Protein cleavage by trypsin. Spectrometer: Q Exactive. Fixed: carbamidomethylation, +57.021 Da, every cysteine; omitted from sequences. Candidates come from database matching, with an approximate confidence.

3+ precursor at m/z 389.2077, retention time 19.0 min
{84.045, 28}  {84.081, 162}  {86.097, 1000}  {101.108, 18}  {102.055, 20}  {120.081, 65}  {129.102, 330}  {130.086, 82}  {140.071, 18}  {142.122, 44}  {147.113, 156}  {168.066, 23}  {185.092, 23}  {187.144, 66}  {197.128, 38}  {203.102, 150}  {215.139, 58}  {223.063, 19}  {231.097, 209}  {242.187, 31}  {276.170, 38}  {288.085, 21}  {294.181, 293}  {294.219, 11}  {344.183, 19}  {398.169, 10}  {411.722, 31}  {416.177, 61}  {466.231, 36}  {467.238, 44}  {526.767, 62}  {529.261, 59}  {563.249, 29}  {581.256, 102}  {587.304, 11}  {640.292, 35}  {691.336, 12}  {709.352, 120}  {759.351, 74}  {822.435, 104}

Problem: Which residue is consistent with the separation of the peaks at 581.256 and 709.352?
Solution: The spacing of 128.096 matches lysine (K), whose residue mass is 128.095.

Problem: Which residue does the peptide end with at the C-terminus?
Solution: K, lysine.

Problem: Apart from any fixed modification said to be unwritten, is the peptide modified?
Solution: No.

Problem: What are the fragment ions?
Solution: 147.113 y1 +K | 294.181 y2 +F | 466.231 y4 +GD | 581.256 y5 +D | 709.352 y6 +K | 822.435 y7 +I | 411.722 y7(2+) | 526.767 y9(2+) +TE | 215.139 b2 +IT | 344.183 b3 +E | 129.102 y1-18 | 130.086 y1-17 | 276.170 y2-18 | 563.249 y5-18 | 691.336 y6-18 | 467.238 y8-18(2+) | 197.128 b2-18 | 187.144 a2 | 203.102 TE-28 internal | 231.097 TE internal | 242.187 IK internal | 288.085 DGD internal | 416.177 KDGD internal | 84.045 imm. E-18 | 84.081 imm. K-17 | 86.097 imm. L/I | 101.108 imm. K | 102.055 imm. E | 120.081 imm. F

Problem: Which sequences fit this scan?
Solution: ITEIKDGDFK
Estimated probability: 99%
Runners-up: nothing close

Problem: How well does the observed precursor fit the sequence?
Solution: Theory gives m/z 389.2082; the error is then -1.2 ppm.

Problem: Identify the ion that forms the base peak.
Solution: m/z 86.097 is due to imm. L/I, that is, the immonium ion of leucine or isoleucine.